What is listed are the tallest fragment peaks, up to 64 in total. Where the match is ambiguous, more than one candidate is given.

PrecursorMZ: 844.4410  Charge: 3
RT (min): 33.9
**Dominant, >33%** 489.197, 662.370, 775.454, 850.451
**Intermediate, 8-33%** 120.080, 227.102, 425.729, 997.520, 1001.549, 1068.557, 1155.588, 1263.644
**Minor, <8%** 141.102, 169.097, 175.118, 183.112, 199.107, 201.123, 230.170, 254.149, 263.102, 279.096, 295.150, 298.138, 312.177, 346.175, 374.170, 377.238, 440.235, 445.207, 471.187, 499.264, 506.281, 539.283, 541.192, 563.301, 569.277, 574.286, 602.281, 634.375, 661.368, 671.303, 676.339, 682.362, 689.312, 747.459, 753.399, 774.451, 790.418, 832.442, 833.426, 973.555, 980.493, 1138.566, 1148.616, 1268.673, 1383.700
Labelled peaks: y1+ +R (175.118), y2+ +H (312.177), y3+ +Q (440.235), y4+ +E (569.277), y5+ +L (682.362), y6+ +A (753.399), y7+ +P (850.451), y7++ (425.729), y8+ +F (997.520), y8++ (499.264), y9+ +A (1068.557), y10+ +S (1155.588), y11+ +I (1268.673), y12+ +D (1383.700), b1+ +[+229.1629]-F (377.238), b2+ +E (506.281), b3+ +G (563.301), b4+ +V (662.370), b5+ +I (775.454), b7+ +PE (1001.549), b8+ +F (1148.616), b9+ +D (1263.644), y2-NH3+ (295.150), y7-H2O+ (832.442), y7-NH3+ (833.426), y8-NH3+ (980.493), y10-NH3+ (1138.566), a4+ (634.375), a5+ (747.459), a7+ (973.555), internal PA-CO (141.102), internal PA (169.097), internal IS-H2O (183.112), internal PE-CO (199.107), internal IS (201.123), internal PE (227.102), internal FD (263.102), internal PEF (374.170), internal PEFD (489.197), internal PALEQ (539.283), internal PEFDI (602.281), internal PALEQH (676.339), internal PEFDIS (689.312), imm(F) (120.080), intact tag (230.170)
Candidate: [+229.1629]-FEGVIPEFDISAFPALEQHR (prob. 0.99)
Modifications: a TMT 6/10/11-plex tag on the N-terminus
Molecular formula: C115[13C]4H176N27[15N]O33
Theoretical neutral mass: 2530.3059 Da
Mass error: -1.9 ppm
Bonds covered: 18 of 19
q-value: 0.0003
Species: Chaetomium thermophilum
Neutral mass: 2530.301 Da
Order not shown by the fragments: P6-E7

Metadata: Species: Thermochaetoides thermophila. The sample: strain: CGMCC 3.17990; material: mycelium; medium: CCM medium; time: 3 days growth; temperature: 30, 50 and 55 °C mixed in one TMT set; fraction: 6. Digestion protease: trypsin. Instrument used: Q Exactive Plus. Fragmentation used: HCD.